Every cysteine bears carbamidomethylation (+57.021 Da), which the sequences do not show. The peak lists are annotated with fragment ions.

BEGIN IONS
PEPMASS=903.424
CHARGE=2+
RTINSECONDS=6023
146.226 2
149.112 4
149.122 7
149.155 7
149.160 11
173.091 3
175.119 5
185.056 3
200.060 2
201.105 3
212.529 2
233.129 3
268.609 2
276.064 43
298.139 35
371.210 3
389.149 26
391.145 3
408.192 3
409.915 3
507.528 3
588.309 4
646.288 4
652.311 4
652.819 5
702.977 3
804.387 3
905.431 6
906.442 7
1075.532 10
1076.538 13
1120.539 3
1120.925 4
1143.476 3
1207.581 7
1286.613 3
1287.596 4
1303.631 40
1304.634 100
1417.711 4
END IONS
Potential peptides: none found
Neutral mass: 1804.833 Da

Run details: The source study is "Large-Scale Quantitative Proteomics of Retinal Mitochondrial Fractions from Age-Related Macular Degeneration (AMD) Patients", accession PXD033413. The sample is from Homo sapiens. The sample: material: retinal pigment epithelium, organelle-enriched fraction; clinical group: no AMD (Minnesota Grading System stage 1). Digest: trypsin. MS instrument: Orbitrap Fusion Lumos.